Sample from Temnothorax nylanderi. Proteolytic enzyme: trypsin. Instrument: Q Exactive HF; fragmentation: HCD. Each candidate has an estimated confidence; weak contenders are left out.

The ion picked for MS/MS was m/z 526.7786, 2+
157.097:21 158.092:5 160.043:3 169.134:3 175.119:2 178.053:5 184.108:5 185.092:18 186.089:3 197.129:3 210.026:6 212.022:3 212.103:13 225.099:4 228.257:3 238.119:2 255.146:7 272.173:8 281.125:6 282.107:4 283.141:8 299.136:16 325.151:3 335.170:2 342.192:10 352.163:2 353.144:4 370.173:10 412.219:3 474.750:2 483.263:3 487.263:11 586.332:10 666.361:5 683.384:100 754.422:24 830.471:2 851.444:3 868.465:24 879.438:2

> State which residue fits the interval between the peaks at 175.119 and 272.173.
For a gap of 97.054, the match is proline (P), with residue mass 97.053.

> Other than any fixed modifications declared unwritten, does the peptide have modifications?
None to report.

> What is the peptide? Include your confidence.
#1 SPNAPVSQPR, 99%

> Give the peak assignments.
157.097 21 a2
158.092 5 y1-NH3
160.043 3 none
169.134 3 int PV-CO
175.119 2 y1
178.053 5 none
184.108 5 int PN-CO
185.092 18 b2
186.089 3 int NA
197.129 3 int PV
210.026 6 none
212.022 3 none
212.103 13 int PN
225.099 4 none
228.257 3 none
238.119 2 none
255.146 7 y2-NH3
272.173 8 y2
281.125 6 b3-H2O
282.107 4 b3-NH3
283.141 8 int PNA
299.136 16 b3
325.151 3 none
335.170 2 none
342.192 10 y6 2+
352.163 2 b4-H2O
353.144 4 b4-NH3
370.173 10 b4
412.219 3 int PVSQ
474.750 2 y9-NH3 2+
483.263 3 y9 2+
487.263 11 y4
586.332 10 y5
666.361 5 y6-NH3
683.384 100 y6
754.422 24 y7
830.471 2 none
851.444 3 y8-NH3
868.465 24 y8
879.438 2 none

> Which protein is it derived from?
Apolipophorins (LOC112453878, A0A6J1PMU0, Temnothorax curvispinosus), residues 266 to 275 (other genes whose proteins hold it: 1).

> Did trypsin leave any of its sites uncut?
It has none.